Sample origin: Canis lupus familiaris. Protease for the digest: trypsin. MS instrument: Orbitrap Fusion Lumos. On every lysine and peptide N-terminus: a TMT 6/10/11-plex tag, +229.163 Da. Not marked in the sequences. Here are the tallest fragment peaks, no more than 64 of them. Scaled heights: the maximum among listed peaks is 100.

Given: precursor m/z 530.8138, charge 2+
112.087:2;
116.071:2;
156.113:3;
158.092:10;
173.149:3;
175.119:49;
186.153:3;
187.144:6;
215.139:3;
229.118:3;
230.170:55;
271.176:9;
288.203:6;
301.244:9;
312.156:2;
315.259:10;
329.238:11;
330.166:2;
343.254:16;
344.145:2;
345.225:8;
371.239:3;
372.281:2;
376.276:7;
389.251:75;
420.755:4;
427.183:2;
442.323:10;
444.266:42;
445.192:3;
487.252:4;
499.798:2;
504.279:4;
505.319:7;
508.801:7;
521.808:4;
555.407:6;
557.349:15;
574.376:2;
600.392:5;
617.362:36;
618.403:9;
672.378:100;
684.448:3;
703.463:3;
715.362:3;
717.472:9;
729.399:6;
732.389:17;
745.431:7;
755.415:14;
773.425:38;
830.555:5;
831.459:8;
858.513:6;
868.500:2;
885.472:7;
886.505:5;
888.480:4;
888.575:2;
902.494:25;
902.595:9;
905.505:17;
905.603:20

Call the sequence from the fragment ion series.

Since the precursor at m/z 530.8138 has charge 2+, its neutral mass is 1059.613 Da.

y series (read from the C-terminus; start 19.018, water plus a proton):
y1 175.119: +156.101 = R
y2 288.203: +113.084 = L/I
y3 389.251: +101.048 = T
y4 504.279: +115.028 = D
y5 617.362: +113.083 = L/I
y6 732.389: +115.027 = D
Interval from the last y ion to the full peptide (MH+): 328.23 = V with the terminal +229.16

Starting from a proton (1.007), the b series reads from the N-terminus:
b1 329.238: +328.231 = V with the terminal +229.16
b2 444.266: +115.028 = D
b3 557.349: +113.083 = L/I
b4 672.378: +115.029 = D
b5 773.425: +101.047 = T
b6 886.505: +113.080 = L/I
Subtract the last b ion from the whole peptide (MH+, less water): 156.10 = R

The matched sequence, VDLDTLR, has a theoretical mass of 1059.613 Da. The mass differences alone cannot distinguish L from I.

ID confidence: 99%
Assigned peaks:
112.087 → Imm-R-NH3
158.092 → y1-NH3
175.119 → y1
187.144 → internal-TL-CO
215.139 → internal-TL
229.118 → internal-DL
230.170 → whole tag
271.176 → y2-NH3
288.203 → y2
301.244 → a1
312.156 → internal-LDT-H2O
329.238 → b1
330.166 → internal-LDT
344.145 → internal-DLD
371.239 → y3-H2O
389.251 → y3
444.266 → b2
445.192 → internal-DLDT
487.252 → y4-NH3
504.279 → y4
521.808 → prec-H2O^2
557.349 → b3
617.362 → y5
672.378 → b4
715.362 → y6-NH3
732.389 → y6
745.431 → a5
755.415 → b5-H2O
773.425 → b5
858.513 → a6
868.500 → b6-H2O
886.505 → b6